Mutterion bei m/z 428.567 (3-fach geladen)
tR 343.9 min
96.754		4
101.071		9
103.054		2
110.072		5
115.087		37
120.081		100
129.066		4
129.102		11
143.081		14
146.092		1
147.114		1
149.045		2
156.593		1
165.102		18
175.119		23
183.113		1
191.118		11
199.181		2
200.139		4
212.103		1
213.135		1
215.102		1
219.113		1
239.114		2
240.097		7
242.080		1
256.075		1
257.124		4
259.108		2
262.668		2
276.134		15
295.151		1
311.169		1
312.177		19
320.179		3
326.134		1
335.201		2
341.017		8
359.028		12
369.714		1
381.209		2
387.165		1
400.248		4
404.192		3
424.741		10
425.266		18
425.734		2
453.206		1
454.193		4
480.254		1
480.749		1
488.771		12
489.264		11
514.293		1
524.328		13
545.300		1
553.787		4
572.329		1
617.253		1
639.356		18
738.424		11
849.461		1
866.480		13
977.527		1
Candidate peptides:
1. AAFQQVDVIHR | firm, 99%
Molecular formula: C57H90N18O16 | Calculated mass: 1282.6782 Da | Source protein: Dipeptidase (TRIADDRAFT_63860, B3RVF6) | Protein positions: 102-112 | Observed mass: 1282.679 Da | Residues the ladder does not order: F3-Q4
Marked peaks:
175.119  y1
312.177  y2
156.593  y2++
425.266  y3
213.135  y3++
524.328  y4
262.668  y4++
639.356  y5
320.179  y5++
738.424  y6
369.714  y6++
866.480  y7
381.209  y9+++
143.081  b2
295.151  y2-NH3
849.461  y7-NH3
424.741  y7-H2O++
977.527  y8-NH3
488.771  y8-H2O++
489.264  y8-NH3++
115.087  a2
191.118  internal AF-CO
215.102  internal VD
219.113  internal AF
257.124  internal QQ
276.134  internal FQ
404.192  internal FQQ
101.071  imm Q
110.072  imm H
120.081  imm F

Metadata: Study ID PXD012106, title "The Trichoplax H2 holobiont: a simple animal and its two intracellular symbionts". Species of origin: Trichoplax sp. H2. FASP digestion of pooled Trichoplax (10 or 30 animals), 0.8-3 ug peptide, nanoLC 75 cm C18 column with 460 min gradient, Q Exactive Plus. The sample: material: whole animals. The enzyme used for digestion was trypsin. Fragmentation | HCD.